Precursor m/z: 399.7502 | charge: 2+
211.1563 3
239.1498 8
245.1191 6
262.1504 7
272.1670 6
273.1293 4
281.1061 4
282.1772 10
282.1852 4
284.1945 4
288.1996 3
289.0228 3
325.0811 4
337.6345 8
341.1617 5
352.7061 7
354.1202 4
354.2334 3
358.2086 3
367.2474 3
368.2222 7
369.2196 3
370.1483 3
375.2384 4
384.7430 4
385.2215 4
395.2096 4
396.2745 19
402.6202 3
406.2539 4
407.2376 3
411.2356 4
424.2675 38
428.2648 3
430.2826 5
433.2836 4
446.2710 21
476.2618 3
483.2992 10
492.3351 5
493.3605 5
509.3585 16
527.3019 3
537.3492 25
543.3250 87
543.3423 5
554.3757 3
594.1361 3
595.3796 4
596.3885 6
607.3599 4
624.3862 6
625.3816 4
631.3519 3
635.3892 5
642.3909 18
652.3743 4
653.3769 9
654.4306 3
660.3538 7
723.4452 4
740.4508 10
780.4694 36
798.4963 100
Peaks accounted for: 798.4963 -> parent | 543.3250 -> y5 | 424.2675 -> b4 | 537.3492 -> b5 | 446.2710 -> y4 | 396.2745 -> a4 | 642.3909 -> y6 | 509.3585 -> a5 | 239.1498 -> b2-NH3 | 262.1504 -> y2 | 596.3885 -> a6 | 272.1670 -> y5(2+) | 624.3862 -> b6 | 375.2384 -> y3 | 406.2539 -> b4-H2O | 607.3599 -> b6-NH3 | 428.2648 -> y4-H2O | 358.2086 -> y3-NH3 | 407.2376 -> b4-NH3
Potential peptides: {"RVPALSR": 0.99}
Modifications: none
Elemental formula: C34H63N13O9
Calculated mass: 797.4872 Da
Share of listed intensity explained: 61%
Cleavages seen: 6 of 6
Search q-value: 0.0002
Measured neutral mass: 797.486 Da
Residues whose order the peaks leave open: none

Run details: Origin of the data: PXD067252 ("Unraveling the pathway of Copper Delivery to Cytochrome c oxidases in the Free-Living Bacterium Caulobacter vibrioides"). Sample origin: Caulobacter vibrioides NA1000. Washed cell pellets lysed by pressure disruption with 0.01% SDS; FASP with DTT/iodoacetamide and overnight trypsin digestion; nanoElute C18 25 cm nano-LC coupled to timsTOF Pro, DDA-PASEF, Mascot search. Sample conditions: strain: NA1000; material: whole cells. Proteolysis was carried out with trypsin. Run on timsTOF Pro.